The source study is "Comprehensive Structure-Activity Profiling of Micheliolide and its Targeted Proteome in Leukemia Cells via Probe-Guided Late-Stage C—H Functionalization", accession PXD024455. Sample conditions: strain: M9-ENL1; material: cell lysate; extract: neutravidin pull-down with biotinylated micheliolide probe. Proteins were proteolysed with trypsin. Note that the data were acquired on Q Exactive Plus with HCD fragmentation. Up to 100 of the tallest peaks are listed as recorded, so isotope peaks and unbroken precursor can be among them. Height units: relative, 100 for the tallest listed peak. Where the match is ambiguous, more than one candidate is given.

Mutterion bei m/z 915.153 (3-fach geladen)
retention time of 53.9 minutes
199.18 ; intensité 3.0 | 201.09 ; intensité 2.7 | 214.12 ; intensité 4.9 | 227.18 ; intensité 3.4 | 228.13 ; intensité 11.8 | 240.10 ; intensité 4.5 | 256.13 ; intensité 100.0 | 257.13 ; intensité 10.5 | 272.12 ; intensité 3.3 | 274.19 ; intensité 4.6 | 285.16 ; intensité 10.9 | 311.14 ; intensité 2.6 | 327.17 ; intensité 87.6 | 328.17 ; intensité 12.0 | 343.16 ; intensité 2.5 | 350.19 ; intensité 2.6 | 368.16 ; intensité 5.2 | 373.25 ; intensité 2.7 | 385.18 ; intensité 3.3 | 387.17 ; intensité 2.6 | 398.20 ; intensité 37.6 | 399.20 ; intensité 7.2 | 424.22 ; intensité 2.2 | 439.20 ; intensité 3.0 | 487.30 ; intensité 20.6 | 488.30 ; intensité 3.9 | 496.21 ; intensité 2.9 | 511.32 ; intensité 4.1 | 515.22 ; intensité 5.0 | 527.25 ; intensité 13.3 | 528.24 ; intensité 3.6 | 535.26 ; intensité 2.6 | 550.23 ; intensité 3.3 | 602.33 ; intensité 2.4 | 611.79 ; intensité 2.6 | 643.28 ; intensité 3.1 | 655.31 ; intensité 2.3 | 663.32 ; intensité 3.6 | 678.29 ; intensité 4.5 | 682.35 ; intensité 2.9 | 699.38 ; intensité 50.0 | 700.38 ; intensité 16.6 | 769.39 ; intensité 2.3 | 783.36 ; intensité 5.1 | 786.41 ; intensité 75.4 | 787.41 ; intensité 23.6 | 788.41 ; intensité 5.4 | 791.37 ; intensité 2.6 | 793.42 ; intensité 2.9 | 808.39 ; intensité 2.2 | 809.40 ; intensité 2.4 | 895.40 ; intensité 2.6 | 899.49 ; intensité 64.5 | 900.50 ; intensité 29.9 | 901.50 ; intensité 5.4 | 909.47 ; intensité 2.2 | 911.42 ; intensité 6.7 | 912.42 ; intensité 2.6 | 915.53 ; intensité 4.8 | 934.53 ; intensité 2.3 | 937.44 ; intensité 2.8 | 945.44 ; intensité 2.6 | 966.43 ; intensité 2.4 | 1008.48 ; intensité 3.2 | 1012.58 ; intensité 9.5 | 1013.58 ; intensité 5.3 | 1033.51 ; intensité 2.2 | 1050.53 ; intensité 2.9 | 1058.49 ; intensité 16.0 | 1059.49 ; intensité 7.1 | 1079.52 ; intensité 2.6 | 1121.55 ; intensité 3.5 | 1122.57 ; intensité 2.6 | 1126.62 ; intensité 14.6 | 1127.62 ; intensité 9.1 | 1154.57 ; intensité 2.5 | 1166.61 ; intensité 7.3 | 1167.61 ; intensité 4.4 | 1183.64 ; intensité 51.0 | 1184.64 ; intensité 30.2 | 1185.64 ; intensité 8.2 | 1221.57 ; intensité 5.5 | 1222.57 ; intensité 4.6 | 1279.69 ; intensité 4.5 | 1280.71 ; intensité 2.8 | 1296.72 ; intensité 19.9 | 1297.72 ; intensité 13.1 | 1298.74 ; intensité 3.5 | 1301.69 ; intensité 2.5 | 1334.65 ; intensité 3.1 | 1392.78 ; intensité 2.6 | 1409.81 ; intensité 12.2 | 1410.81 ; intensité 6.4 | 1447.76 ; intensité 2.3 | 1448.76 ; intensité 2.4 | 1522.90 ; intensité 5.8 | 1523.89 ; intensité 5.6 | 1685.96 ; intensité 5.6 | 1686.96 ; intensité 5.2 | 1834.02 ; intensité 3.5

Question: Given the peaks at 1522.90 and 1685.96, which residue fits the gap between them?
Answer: Difference 163.06, in line with tyrosine (Y) (residue mass 163.06).

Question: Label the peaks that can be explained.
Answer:
- y2, 274.19
- y3, 373.25
- y4, 487.30
- y5, 602.33
- y6, 699.38
- y6++, 350.19
- y7, 786.41
- y8, 899.49
- y9, 1012.58
- y10, 1126.62
- y11, 1183.64
- y12, 1296.72
- y13, 1409.81
- y14, 1522.90
- y15, 1685.96
- b3, 256.13
- b4, 327.17
- b5, 398.20
- b6, 527.25
- b7, 655.31
- b8, 783.36
- b9, 911.42
- b10, 1058.49
- y6-NH3, 682.35
- y7-NH3, 769.39
- y11-NH3, 1166.61
- y12-NH3, 1279.69
- y13-NH3, 1392.78
- a3, 228.13
- prec-NH3+++, 909.47
- internal LL-CO, 199.18
- internal AE, 201.09
- internal NV, 214.12
- internal LL, 227.18
- internal AAE, 272.12
- internal LGN, 285.16
- internal FY, 311.14
- internal AAAE, 343.16
- internal QQQ, 385.18
- internal FYL, 424.22
- internal QFY, 439.20
- b4 iso1, 328.17
- b5 iso1, 399.20
- y4 iso1, 488.30
- b6 iso1, 528.24
- y6 iso1, 700.38
- y7 iso1, 787.41
- y7 iso2, 788.41
- y8 iso1, 900.50
- y8 iso2, 901.50
- b9 iso1, 912.42
- y9 iso1, 1013.58
- b10 iso1, 1059.49
- y10 iso1, 1127.62
- y11-NH3 iso1, 1167.61
- y11 iso1, 1184.64
- y11 iso2, 1185.64
- y12-NH3 iso1, 1280.71
- y12 iso1, 1297.72
- y13 iso1, 1410.81
- y14 iso1, 1523.89
- y15 iso1, 1686.96

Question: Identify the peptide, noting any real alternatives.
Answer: [Acetyl]-AAAAAEQQQFYLLLGNLLSPDNVVR (0.99)

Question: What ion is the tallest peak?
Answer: Identity of m/z 256.13: b3 - the first 3 residues (AAA), charge 1+.